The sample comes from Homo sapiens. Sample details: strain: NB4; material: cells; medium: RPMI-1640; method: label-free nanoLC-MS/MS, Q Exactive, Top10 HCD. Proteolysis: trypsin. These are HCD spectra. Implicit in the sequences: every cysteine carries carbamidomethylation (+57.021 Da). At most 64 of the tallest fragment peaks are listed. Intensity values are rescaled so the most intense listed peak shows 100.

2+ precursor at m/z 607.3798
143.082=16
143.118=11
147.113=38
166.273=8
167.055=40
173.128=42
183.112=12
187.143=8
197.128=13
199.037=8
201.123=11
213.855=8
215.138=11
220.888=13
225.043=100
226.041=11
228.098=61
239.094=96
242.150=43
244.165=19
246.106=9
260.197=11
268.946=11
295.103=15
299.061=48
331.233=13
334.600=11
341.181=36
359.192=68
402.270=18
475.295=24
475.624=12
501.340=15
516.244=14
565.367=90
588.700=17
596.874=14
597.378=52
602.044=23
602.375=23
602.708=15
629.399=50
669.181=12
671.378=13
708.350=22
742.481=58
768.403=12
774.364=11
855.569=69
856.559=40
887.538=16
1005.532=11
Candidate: (carb)-TTILLQVAALK
Conf.: 0.99
Calculated mass: 1212.7442 Da
Cleavages seen: 9 of 10
Protein match: Dedicator of cytokinesis protein 2 (DOCK2, Q92608)
Organism: Homo sapiens
Measured neutral mass: 1212.745 Da
Peak assignments: {"y1": 147.113, "b2-H2O": 228.098, "int VAA": 242.150, "b2": 246.106, "y2": 260.197, "y3": 331.233, "b3-H2O": 341.181, "b3": 359.192, "y4": 402.270, "y5": 501.340, "y6": 629.399, "y7": 742.481, "y8": 855.569}